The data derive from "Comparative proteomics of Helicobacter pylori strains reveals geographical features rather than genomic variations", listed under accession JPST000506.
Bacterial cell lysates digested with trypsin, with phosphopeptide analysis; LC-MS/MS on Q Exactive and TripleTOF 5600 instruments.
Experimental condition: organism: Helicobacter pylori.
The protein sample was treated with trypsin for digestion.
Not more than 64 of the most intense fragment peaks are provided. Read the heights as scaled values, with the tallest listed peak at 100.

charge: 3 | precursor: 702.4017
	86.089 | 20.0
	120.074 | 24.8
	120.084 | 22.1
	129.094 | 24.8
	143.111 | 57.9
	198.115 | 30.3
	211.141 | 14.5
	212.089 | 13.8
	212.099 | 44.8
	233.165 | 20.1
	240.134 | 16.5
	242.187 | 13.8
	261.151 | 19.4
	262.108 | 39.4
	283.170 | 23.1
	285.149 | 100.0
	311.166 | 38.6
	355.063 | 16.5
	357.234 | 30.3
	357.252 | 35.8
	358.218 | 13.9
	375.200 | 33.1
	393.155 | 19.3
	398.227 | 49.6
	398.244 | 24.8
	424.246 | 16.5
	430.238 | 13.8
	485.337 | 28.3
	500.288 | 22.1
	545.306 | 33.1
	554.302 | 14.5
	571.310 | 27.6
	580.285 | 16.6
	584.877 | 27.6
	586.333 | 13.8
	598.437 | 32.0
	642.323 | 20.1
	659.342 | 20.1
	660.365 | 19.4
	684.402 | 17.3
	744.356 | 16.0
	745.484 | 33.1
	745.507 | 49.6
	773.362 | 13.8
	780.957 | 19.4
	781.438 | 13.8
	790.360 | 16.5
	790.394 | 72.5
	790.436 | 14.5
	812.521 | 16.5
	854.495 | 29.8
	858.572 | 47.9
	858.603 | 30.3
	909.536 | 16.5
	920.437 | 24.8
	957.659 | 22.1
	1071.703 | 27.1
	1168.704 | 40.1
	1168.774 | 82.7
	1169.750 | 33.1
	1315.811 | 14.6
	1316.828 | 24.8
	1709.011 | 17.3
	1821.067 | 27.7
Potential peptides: {"(cam)-INLFNMFPNVIFLKPLK": "55%", "(cam)-INLFNMFPNVIFIKPLK": "15%"}
The sequence fits with Ile and with Leu.
Precursor neutral mass: 2104.183 Da
Explained peaks (best match):
	86.089 | 20.0 = n/a
	120.074 | 24.8 = n/a
	120.084 | 22.1 = immonium F
	129.094 | 24.8 = n/a
	143.111 | 57.9 = n/a
	198.115 | 30.3 = n/a
	211.141 | 14.5 = n/a
	212.089 | 13.8 = n/a
	212.099 | 44.8 = n/a
	233.165 | 20.1 = n/a
	240.134 | 16.5 = n/a
	242.187 | 13.8 = y2-H2O
	261.151 | 19.4 = n/a
	262.108 | 39.4 = n/a
	283.170 | 23.1 = n/a
	285.149 | 100.0 = n/a
	311.166 | 38.6 = n/a
	355.063 | 16.5 = n/a
	357.234 | 30.3 = n/a
	357.252 | 35.8 = y3
	358.218 | 13.9 = n/a
	375.200 | 33.1 = n/a
	393.155 | 19.3 = n/a
	398.227 | 49.6 = n/a
	398.244 | 24.8 = b3
	424.246 | 16.5 = n/a
	430.238 | 13.8 = n/a
	485.337 | 28.3 = y4
	500.288 | 22.1 = n/a
	545.306 | 33.1 = b4
	554.302 | 14.5 = n/a
	571.310 | 27.6 = n/a
	580.285 | 16.6 = n/a
	584.877 | 27.6 = y10++
	586.333 | 13.8 = n/a
	598.437 | 32.0 = y5
	642.323 | 20.1 = b5-NH3
	659.342 | 20.1 = b5
	660.365 | 19.4 = n/a
	684.402 | 17.3 = n/a
	744.356 | 16.0 = n/a
	745.484 | 33.1 = n/a
	745.507 | 49.6 = y6
	773.362 | 13.8 = b6-NH3
	780.957 | 19.4 = y13++
	781.438 | 13.8 = n/a
	790.360 | 16.5 = n/a
	790.394 | 72.5 = b6
	790.436 | 14.5 = n/a
	812.521 | 16.5 = n/a
	854.495 | 29.8 = y14++
	858.572 | 47.9 = y7
	858.603 | 30.3 = n/a
	909.536 | 16.5 = n/a
	920.437 | 24.8 = b7-NH3
	957.659 | 22.1 = y8
	1071.703 | 27.1 = y9
	1168.704 | 40.1 = n/a
	1168.774 | 82.7 = y10
	1169.750 | 33.1 = n/a
	1315.811 | 14.6 = y11
	1316.828 | 24.8 = n/a
	1709.011 | 17.3 = n/a
	1821.067 | 27.7 = y15